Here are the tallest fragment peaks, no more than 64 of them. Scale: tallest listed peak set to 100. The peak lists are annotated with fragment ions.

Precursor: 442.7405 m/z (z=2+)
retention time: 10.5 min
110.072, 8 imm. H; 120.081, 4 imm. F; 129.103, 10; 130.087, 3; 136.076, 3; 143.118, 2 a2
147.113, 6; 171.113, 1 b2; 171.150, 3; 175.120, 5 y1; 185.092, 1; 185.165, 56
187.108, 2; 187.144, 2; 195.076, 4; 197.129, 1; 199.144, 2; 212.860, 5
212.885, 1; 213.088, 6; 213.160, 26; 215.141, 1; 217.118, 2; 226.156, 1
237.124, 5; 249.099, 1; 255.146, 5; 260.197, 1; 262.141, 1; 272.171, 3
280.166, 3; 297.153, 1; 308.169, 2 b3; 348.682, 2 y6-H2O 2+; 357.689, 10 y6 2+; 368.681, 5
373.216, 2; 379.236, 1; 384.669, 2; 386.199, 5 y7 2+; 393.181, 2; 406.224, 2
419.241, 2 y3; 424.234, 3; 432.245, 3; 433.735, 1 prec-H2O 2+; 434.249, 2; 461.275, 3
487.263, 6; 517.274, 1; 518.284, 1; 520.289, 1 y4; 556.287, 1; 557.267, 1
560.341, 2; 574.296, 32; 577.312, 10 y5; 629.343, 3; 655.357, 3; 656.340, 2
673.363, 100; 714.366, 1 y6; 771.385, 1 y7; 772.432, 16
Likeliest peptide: IGHGTPFR
Confidence in the match: probable, 85%
Mass error: +0.0 ppm | Share of listed intensity explained: 14% | Cleavages seen: 6 of 7 | Species: Danio rerio | Measured neutral mass: 883.466 Da

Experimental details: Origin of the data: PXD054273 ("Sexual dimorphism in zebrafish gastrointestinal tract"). Taxon: Danio rerio. Recorded for this sample: material: gastrointestinal tract. The enzyme used for digestion was trypsin. Instrument = Q Exactive HF; fragmentation = HCD.